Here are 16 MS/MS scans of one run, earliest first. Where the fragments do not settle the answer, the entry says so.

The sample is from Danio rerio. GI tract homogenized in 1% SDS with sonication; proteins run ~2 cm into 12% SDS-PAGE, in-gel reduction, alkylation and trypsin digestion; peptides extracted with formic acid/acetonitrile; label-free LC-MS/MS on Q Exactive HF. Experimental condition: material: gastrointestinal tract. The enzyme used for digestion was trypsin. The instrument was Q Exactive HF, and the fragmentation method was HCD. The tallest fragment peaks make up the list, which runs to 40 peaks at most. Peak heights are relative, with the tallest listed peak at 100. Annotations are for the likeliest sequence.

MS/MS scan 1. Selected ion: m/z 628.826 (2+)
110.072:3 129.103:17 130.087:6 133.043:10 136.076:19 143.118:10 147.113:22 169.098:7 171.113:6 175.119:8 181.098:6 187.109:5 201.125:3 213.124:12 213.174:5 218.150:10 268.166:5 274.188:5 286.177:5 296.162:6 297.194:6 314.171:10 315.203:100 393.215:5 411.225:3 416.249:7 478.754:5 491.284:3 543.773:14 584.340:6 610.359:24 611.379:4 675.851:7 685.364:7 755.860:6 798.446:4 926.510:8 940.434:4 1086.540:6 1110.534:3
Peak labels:
  147.113 y(1)+ +K
  218.150 y(2)+ +A
  491.284 y(5)+ +SSV
  685.364 y(6)+ +H[Carbamidomethyl]
  798.446 y(7)+ +I
  926.510 y(9)+ +GA
  1086.540 y(10)+ +C[Carbamidomethyl]
  543.773 y(10)++
  171.113 b(2)+ +GL
  940.434 b(9)+
  1110.534 b(11)+ +VA
  129.103 y(1)-H2O+
  130.087 y(1)-NH3+
  201.125 y(2)-NH3+
  143.118 a(2)+
  110.072 imm H
  133.043 imm C(cam)
Likeliest peptide: GLC[Carbamidomethyl]GAIH[Carbamidomethyl]SSVAK, probability 0.90

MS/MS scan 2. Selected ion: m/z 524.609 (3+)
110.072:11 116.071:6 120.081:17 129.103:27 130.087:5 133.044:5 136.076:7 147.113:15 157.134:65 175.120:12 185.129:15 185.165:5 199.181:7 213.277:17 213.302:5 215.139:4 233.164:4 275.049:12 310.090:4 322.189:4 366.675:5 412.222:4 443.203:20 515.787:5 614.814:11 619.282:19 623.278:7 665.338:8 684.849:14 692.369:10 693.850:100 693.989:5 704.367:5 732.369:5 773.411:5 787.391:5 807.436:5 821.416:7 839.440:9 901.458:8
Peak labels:
  175.120 y(1)+ +R
  901.458 y(9)+
  614.814 y(12)++ +GNR
  665.338 y(13)++ +T
  693.850 y(14)++ +G
  185.129 b(2)+ +AI
  684.849 y(14)-H2O++
  157.134 a(2)+
Likeliest peptide: AIGTGNRPMGAGEALR isolated at M+1, probability 0.90

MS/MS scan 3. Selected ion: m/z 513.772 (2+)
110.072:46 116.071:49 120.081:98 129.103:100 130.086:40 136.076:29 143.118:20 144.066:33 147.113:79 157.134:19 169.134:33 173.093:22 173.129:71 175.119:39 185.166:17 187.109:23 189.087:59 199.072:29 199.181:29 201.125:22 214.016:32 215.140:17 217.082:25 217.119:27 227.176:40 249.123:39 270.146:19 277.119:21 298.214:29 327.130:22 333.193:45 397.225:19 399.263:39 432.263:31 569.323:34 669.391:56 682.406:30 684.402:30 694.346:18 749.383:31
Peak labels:
  147.113 y(1)+ +K
  333.193 y(2)+ +W
  432.263 y(3)+ +V
  569.323 y(4)+ +H
  682.406 y(5)+ +I
  217.082 b(2)+ +DT
  694.346 b(6)+
  129.103 y(1)-H2O+
  130.086 y(1)-NH3+
  397.225 y(6)-NH3++
  199.072 b(2)-H2O+
  327.130 b(3)-H2O+
  189.087 a(2)+
  110.072 imm H
Likeliest peptide: DTQIHVWK, probability 0.99

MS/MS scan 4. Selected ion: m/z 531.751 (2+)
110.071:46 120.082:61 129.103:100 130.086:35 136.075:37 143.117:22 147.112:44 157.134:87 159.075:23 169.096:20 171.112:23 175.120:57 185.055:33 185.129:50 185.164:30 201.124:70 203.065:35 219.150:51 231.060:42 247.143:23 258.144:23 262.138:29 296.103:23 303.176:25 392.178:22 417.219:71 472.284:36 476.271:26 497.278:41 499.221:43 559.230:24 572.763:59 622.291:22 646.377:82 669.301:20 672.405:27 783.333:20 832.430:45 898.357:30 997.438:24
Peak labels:
  147.112 y(1)+ +K
  476.271 y(4)+ +DTL
  646.377 y(6)+ +GI
  832.430 y(8)+ +GE
  231.060 b(2)+ +DD
  129.103 y(1)-H2O+
  130.086 y(1)-NH3+
  203.065 a(2)+
Likeliest peptide: DDGEGIDTLK, probability 0.80

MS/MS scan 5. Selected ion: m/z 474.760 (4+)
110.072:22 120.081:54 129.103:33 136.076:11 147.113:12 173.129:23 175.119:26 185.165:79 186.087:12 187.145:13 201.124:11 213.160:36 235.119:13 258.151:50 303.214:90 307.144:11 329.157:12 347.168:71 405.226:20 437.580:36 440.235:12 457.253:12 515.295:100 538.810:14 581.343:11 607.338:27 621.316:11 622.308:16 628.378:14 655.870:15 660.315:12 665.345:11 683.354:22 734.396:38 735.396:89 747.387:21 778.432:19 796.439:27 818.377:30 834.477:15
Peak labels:
  147.113 y(1)+ +K
  660.315 y(6)+
  818.377 y(8)+ +GT
  581.343 b(6)+
  129.103 y(1)-H2O+
  110.072 imm H
  120.081 imm F
Likeliest peptide: GANKPLLGQVVGTGDFHGK isolated at M+1, probability 0.60

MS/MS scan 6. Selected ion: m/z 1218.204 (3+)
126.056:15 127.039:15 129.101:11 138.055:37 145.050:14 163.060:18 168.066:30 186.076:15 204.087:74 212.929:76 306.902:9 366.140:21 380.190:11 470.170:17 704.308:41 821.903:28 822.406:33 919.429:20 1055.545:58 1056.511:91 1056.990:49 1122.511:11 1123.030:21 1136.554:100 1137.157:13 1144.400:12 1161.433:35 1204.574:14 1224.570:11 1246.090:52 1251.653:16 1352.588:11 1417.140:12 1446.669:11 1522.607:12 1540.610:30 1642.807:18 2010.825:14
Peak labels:
  704.308 y(6)+
  919.429 y(8)+ +SK
  1204.574 y(11)+ +GEV
  1446.669 y(13)+ +LE
  1642.807 y(15)+ +PV
  821.903 y(15)++
  1056.511 y(19)++
  1246.090 y(23)++
  1161.433 b(10)+
  1540.610 b(14)+
  129.101 y(1)-H2O+
  1144.400 b(10)-NH3+
  1522.607 b(14)-H2O+
  380.190 internal-PGPQ
  470.170 internal-PPC[Carbamidomethyl]D
  822.406 y(15)++ isotope
Likeliest peptide: EDEDATC[Carbamidomethyl]KPDPGPQPPC[Carbamidomethyl]DPVLEGEVSKPENC[Carbamidomethyl]GK isolated at M+1, probability 0.60

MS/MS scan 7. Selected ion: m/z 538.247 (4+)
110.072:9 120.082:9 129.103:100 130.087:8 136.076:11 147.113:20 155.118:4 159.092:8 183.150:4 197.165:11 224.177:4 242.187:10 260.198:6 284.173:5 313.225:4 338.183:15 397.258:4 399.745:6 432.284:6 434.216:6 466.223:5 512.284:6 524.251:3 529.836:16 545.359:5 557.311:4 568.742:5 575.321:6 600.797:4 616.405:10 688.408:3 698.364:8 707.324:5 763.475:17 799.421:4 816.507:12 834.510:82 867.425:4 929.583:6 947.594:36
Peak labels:
  147.113 y(1)+ +K
  284.173 y(2)+ +H
  397.258 y(3)+ +I
  512.284 y(4)+ +D
  698.364 y(5)+ +W
  799.421 y(6)+ +T
  568.742 b(9)++
  129.103 y(1)-H2O+
  130.087 y(1)-NH3+
  183.150 a(2)+
  110.072 imm H
  120.082 imm F
  136.076 imm Y
  159.092 imm W
Likeliest peptide: PLM[Oxidation]HEFYSDSQTWDIHK, probability 0.80; alternatively P[Oxidation]LMHEFYSDSQTWDIHK, probability 0.05

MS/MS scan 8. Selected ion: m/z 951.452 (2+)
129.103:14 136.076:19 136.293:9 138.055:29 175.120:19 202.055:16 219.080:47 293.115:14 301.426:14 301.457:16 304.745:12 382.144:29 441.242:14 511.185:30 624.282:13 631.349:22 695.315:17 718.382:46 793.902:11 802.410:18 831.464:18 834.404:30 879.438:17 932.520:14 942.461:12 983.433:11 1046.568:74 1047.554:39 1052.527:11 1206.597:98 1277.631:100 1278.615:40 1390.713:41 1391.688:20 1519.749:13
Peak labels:
  175.120 y(1)+ +R
  631.349 y(6)+
  718.382 y(7)+ +S
  831.464 y(8)+ +L
  932.520 y(9)+ +T
  1046.568 y(11)+ +GG
  1206.597 y(12)+ +C[Carbamidomethyl]
  1277.631 y(13)+ +A
  1390.713 y(14)+ +L
  1519.749 y(15)+ +E
  219.080 b(2)+ +AM[Oxidation]
  382.144 b(3)+ +Y
  511.185 b(4)+ +E
  624.282 b(5)+ +L
  695.315 b(6)+ +A
  293.115 internal-YE
  136.076 imm Y
Likeliest peptide: AM[Oxidation]YELAC[Carbamidomethyl]GGTLSGTGQIR isolated at M+1, probability 0.99

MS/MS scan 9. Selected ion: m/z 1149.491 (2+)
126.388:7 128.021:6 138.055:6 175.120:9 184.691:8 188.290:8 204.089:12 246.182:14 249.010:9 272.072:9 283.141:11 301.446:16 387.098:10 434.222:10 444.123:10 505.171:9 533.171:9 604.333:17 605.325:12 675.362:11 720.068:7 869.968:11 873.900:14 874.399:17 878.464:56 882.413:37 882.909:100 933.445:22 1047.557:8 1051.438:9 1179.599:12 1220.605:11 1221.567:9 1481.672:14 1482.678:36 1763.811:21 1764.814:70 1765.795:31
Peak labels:
  175.120 y(1)+ +R
  434.222 y(3)+ +C[Carbamidomethyl]V
  604.333 y(5)+ +GL
  675.362 y(6)+ +A
  933.445 y(8)+ +EE
  1220.605 y(11)+ +SSI
  1481.672 y(13)+ +TC[Carbamidomethyl]
  1763.811 y(16)+ +PGQ
  882.413 y(16)++
  533.171 b(5)+
  873.900 y(16)-NH3++
  272.072 b(2)-H2O+
  387.098 b(3)-H2O+
  444.123 b(4)-H2O+
  505.171 a(5)+
  283.141 internal-PGQ
  874.399 y(16)-NH3++ isotope
  882.909 y(16)++ isotope
  1482.678 y(13)+ isotope
  1764.814 y(16)+ isotope
Likeliest peptide: EC[Carbamidomethyl]DGAPGQTC[Carbamidomethyl]SSIEEAGLC[Carbamidomethyl]VR isolated at M+2, probability 0.90

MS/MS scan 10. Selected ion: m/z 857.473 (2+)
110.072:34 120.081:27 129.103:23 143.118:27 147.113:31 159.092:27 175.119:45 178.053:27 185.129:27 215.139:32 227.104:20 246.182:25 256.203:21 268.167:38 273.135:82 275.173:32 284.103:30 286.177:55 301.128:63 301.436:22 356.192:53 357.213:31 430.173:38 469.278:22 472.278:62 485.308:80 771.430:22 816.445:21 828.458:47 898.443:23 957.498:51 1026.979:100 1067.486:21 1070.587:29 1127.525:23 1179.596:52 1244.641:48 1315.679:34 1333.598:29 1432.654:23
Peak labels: none
Likeliest peptide: none found

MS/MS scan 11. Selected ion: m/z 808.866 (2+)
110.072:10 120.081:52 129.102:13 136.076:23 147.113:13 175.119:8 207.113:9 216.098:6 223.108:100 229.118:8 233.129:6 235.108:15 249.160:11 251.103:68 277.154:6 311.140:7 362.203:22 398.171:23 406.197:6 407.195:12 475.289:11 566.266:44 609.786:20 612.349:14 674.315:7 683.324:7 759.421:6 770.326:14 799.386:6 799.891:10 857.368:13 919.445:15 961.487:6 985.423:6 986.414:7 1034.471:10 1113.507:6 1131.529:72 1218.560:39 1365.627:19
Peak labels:
  147.113 y(1)+ +K
  362.203 y(3)+ +SQ
  475.289 y(4)+ +L
  612.349 y(5)+ +H
  759.421 y(6)+ +F
  919.445 y(7)+ +C[Carbamidomethyl]
  1034.471 y(8)+ +D
  1131.529 y(9)+ +P
  566.266 y(9)++
  1218.560 y(10)+ +S
  609.786 y(10)++
  1365.627 y(11)+ +F
  683.324 y(11)++
  251.103 b(2)+ +SY
  398.171 b(3)+ +F
  129.102 y(1)-H2O+
  1113.507 y(9)-H2O+
  674.315 y(11)-H2O++
  223.108 a(2)+
  207.113 internal-FS-CO
  216.098 internal-SQ
  235.108 internal-FS
  311.140 internal-YF
  770.326 internal-PDC[Carbamidomethyl]FHL
  110.072 imm H
  120.081 imm F
  136.076 imm Y
Likeliest peptide: SYFSPDC[Carbamidomethyl]FHLSQK isolated at M+1, probability 0.99

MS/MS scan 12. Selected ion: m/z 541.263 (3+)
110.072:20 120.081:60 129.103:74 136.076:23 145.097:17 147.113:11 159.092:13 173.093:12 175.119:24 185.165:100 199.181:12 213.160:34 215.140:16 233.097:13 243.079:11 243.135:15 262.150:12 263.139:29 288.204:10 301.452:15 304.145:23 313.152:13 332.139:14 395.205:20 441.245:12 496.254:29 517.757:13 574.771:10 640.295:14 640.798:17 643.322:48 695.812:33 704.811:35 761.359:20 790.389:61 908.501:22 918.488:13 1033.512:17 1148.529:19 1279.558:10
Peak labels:
  175.119 y(1)+ +R
  395.205 y(3)+ +GY
  496.254 y(4)+ +T
  643.322 y(5)+ +F
  790.389 y(6)+ +F
  918.488 y(7)+ +K
  1033.512 y(8)+ +D
  1148.529 y(9)+ +D
  574.771 y(9)++
  640.295 y(10)++ +M
  704.811 y(11)++ +E
  761.359 y(12)++ +L
  213.160 b(2)+ +VL
  695.812 y(11)-H2O++
  185.165 a(2)+
  215.140 internal-LE-CO
  243.135 internal-LE
  120.081 imm F
  136.076 imm Y
  640.798 y(10)++ isotope
Likeliest peptide: VLEMDDKFFTGYR isolated at M+1, probability 0.99

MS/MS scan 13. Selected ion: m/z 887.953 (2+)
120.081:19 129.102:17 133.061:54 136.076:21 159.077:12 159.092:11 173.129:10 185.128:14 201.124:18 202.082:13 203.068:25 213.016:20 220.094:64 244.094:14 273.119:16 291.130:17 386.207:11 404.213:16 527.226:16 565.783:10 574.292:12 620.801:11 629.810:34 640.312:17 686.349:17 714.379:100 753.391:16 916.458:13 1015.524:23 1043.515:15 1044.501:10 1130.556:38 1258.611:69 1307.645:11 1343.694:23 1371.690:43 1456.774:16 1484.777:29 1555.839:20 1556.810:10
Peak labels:
  133.061 y(1)+ +N
  220.094 y(2)+ +S
  291.130 y(3)+ +A
  404.213 y(4)+ +L
  201.124 b(2)+ +VT
  714.379 b(6)+
  916.458 b(7)+ +W[Oxidation]
  1015.524 b(8)+ +V
  1130.556 b(9)+ +D
  565.783 b(9)++
  1258.611 b(10)+ +Q
  629.810 b(10)++
  1371.690 b(11)+ +I
  686.349 b(11)++
  1484.777 b(12)+ +L
  202.082 y(2)-H2O+
  203.068 y(2)-NH3+
  273.119 y(3)-H2O+
  386.207 y(4)-H2O+
  1043.515 y(9)-H2O+
  1044.501 y(9)-NH3+
  620.801 b(10)-H2O++
  173.129 a(2)+
  1343.694 a(11)+
  159.077 internal-AS
  185.128 internal-LA
  244.094 internal-DQ
  159.092 imm W
Likeliest peptide: VTELRDW[Oxidation]VDQILASN, probability 0.75

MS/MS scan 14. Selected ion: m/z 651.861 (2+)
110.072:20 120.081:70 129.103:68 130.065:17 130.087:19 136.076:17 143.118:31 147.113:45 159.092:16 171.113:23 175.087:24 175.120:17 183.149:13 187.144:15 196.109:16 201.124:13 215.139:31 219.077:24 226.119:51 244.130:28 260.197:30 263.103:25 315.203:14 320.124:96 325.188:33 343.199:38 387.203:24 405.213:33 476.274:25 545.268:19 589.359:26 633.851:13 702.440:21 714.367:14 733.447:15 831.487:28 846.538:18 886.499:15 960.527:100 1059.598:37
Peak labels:
  147.113 y(1)+ +K
  260.197 y(2)+ +L
  476.274 y(4)+ +SE
  589.359 y(5)+ +L
  702.440 y(6)+ +I
  831.487 y(7)+ +E
  960.527 y(8)+ +E
  1059.598 y(9)+ +V
  244.130 b(2)+ +[Formyl]-SK
  343.199 b(3)+ +V
  714.367 b(6)+ +EEI
  129.103 y(1)-H2O+
  130.087 y(1)-NH3+
  226.119 b(2)-H2O+
  325.188 b(3)-H2O+
  315.203 a(3)+
  201.124 internal-LS
Likeliest peptide: [Formyl]-SKVEEILSELK, probability 0.80; alternatively S[Formyl]KVEEILSELK, probability 0.05

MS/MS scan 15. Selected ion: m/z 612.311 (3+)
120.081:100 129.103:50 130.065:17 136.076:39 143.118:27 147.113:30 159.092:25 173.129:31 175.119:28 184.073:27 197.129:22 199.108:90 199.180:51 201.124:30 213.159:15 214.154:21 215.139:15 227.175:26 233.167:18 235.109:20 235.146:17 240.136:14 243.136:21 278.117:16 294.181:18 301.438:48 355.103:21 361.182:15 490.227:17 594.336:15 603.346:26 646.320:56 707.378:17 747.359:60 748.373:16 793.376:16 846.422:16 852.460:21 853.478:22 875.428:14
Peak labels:
  175.119 y(1)+ +R
  361.182 y(3)+ +EG
  490.227 y(4)+ +E
  646.320 y(6)+ +GV
  747.359 y(7)+ +T
  846.422 y(8)+ +V
  227.175 b(2)+ +LL
  199.180 a(2)+
  120.081 imm F
Likeliest peptide: LLDDNFASIVTGVEEGR, probability 0.90

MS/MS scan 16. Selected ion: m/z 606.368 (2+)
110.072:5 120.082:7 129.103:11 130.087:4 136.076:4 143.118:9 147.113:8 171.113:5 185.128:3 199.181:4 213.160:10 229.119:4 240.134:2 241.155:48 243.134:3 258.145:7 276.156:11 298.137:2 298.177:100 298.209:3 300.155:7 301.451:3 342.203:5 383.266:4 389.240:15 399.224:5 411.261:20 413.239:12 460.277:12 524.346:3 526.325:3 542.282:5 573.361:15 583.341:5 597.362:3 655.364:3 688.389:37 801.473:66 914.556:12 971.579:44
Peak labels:
  147.113 y(1)+ +K
  276.156 y(2)+ +E
  389.240 y(3)+ +L
  460.277 y(4)+ +A
  573.361 y(5)+ +L
  688.389 y(6)+ +D
  801.473 y(7)+ +L
  914.556 y(8)+ +L
  971.579 y(9)+ +G
  241.155 b(2)+ +[Formyl]-LV
  298.177 b(3)+ +G
  411.261 b(4)+ +L
  524.346 b(5)+ +L
  129.103 y(1)-H2O+
  130.087 y(1)-NH3+
  258.145 y(2)-H2O+
  213.160 a(2)+
  383.266 a(4)+
  597.362 prec-H2O++
  143.118 internal-GL-CO
  171.113 internal-GL
  185.128 internal-LA
  229.119 internal-LD
  243.134 internal-LE
  300.155 internal-DLA
  342.203 internal-LLD
  399.224 internal-GLLD
  413.239 internal-LDLA
Likeliest peptide: [Formyl]-LVGLLDLALEK, probability 0.85